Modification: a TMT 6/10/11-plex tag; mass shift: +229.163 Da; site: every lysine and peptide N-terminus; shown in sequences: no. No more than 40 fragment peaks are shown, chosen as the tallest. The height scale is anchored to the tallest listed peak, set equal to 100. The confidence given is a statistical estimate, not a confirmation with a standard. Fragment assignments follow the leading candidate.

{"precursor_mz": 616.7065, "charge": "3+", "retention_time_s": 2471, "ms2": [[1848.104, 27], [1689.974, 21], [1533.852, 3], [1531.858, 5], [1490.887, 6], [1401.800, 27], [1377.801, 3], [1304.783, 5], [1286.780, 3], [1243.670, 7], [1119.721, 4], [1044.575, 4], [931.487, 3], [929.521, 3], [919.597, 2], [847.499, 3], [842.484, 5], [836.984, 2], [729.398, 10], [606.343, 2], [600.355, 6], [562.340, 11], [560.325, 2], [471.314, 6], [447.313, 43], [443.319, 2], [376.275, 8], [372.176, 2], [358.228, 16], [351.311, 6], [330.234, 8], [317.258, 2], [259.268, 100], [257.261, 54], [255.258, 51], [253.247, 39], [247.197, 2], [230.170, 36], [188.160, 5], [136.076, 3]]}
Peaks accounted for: 230.170 whole tag, 330.234 a1, 358.228 b1, 372.176 internal-LEE, 376.275 y1, 443.319 a2, 447.313 y2, 471.314 b2, 560.325 internal-SKN[+0.9840], 562.340 y3, 600.355 b3, 729.398 b4, 842.484 b5, 919.597 y4, 929.521 b6, 1119.721 y6, 1286.780 b7, 1377.801 y8, 1401.800 b8, 1490.887 y9, 1848.104 parent
Proposed peptide: QLEELSKN[+0.9840]AK
How sure: tentative
Other possibilities: QIEELSKN[+0.9840]AK, tentative
These differ only by I and L, which have the same mass.
Observed mass: 1847.098 Da

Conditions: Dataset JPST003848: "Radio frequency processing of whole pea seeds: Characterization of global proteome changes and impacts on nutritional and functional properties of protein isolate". Origin (species): Lathyrus oleraceus subsp. oleraceus. Sample conditions: material: seed protein isolate. The peptides result from digestion with trypsin. The instrument used was Q Exactive.